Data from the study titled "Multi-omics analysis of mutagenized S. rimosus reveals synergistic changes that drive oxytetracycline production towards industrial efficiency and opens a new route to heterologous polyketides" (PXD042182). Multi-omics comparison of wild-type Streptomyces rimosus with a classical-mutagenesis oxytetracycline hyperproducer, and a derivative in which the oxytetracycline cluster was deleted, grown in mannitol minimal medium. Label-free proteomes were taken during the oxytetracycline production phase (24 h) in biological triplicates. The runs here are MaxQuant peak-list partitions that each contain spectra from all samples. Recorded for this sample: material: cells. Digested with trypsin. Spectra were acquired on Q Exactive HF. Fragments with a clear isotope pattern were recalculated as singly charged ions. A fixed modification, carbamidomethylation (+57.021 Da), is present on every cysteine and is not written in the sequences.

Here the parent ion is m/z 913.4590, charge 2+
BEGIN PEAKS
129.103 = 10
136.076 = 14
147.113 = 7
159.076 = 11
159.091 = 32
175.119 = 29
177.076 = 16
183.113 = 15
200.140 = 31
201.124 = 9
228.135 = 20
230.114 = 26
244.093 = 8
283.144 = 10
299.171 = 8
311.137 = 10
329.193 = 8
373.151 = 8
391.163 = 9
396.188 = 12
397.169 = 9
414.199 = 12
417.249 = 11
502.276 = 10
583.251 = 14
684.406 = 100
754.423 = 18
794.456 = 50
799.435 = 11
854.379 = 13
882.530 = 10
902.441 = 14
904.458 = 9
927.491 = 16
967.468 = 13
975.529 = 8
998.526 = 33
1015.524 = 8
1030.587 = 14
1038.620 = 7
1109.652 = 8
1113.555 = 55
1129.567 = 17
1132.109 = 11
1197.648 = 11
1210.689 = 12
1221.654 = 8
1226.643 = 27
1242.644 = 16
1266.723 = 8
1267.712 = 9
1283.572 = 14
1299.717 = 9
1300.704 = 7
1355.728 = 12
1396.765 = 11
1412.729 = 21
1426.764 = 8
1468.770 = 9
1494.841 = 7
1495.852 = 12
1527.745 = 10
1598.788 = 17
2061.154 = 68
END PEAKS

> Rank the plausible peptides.
QVADWLDAQDPAVLER
Probability correct: 99%

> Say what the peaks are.
159.091 -> imm(W), 175.119 -> y_1, 200.140 -> a_2, 228.135 -> b_2, 244.093 -> internal QD, 299.171 -> b_3, 373.151 -> internal ADW, 396.188 -> b_4-18, 397.169 -> b_4-17, 414.199 -> b_4, 417.249 -> y_3, 583.251 -> b_5-17, 684.406 -> y_6, 799.435 -> y_7, 904.458 -> p-18^2, 927.491 -> y_8, 998.526 -> y_9, 1113.555 -> y_10, 1226.643 -> y_11, 1412.729 -> y_12, 1527.745 -> y_13, 1598.788 -> y_14

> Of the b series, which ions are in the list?
b2, b3 and b4.

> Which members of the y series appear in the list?
y1, y3, y6, y7, y8, y9, y10, y11, y12, y13 and y14.